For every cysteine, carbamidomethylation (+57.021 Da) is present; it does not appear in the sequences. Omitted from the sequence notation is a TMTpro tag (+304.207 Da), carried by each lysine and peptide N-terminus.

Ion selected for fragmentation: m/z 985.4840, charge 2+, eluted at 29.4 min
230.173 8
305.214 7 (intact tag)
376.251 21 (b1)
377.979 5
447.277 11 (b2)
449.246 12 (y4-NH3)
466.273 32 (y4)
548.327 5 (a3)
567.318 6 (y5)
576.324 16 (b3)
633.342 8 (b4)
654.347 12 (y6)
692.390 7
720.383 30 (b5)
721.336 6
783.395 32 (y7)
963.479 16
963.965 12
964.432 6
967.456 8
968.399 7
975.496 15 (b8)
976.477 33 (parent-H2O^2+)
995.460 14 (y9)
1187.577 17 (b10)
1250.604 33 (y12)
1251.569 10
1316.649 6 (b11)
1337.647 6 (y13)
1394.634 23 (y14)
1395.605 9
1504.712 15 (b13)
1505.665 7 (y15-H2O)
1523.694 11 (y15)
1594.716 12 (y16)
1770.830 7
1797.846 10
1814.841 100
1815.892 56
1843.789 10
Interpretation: AAEGSPGTPDESTPPPR
Confidence: firm, 99%
Could also be: n/a
Modified residues: only the fixed ones | Chemical formula: C77[13C]7H133N21[15N]2O31 | Calculated monoisotopic mass: 1968.9713 Da | Precursor error: -9.1 ppm | Share of listed intensity explained: 58% | Bonds covered: 10 of 16 | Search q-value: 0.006 | Protein match: LRP chaperone MESD (MESD, Q14696) | Residues: 33-49 | Taxon: Homo sapiens | Order not fixed by the main ion series: P6-T8, P9-D10, P14-R17

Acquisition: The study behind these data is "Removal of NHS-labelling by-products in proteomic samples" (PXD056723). The study's record names Homo sapiens and Bos taurus. Sample conditions: strain: Expi293; material: cell line tryptic peptides; treatment: Tris quench. Cleaved with trypsin. Instrument: Orbitrap Ascend; fragmentation: HCD.